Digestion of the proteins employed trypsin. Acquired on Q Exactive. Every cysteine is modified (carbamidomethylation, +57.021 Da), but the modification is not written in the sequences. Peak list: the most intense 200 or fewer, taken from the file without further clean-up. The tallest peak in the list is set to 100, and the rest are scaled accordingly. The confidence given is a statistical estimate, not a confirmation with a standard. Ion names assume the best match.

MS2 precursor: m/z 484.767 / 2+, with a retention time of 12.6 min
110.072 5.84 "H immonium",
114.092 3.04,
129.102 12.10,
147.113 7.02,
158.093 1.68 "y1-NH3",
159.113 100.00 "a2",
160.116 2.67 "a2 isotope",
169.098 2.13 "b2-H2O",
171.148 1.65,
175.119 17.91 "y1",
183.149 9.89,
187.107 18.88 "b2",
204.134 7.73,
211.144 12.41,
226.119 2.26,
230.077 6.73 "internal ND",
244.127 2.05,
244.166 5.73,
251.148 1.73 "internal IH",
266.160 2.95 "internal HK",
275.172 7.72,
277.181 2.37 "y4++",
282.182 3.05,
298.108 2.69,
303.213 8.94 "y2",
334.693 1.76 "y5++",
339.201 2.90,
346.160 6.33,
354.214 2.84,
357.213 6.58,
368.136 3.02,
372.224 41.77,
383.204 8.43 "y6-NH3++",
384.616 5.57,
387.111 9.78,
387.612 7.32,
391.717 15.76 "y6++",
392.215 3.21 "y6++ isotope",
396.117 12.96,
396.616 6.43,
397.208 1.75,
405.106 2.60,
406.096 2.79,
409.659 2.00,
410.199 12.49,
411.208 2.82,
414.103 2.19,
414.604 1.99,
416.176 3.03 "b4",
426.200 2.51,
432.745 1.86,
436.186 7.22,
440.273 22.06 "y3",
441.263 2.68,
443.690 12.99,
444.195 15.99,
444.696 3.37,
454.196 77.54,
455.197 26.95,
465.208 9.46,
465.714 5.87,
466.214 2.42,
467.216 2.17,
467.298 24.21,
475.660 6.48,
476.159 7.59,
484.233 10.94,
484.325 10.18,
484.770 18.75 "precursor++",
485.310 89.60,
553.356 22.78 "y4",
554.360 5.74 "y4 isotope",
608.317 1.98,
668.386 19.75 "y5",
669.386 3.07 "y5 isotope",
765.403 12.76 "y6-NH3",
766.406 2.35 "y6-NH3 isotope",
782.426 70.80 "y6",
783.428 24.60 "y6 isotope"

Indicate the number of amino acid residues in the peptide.
Residues: 8.

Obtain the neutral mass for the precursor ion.
A neutral mass of 967.519 Da follows from (m/z − 1.00728) × 2.

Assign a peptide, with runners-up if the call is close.
SVNDIHKR
Est. probability: 99%
Also possible: none

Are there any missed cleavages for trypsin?
n = 1; after K7.

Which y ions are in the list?
y1, y2, y3, y4, y5 and y6.

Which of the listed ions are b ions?
b2 and b4.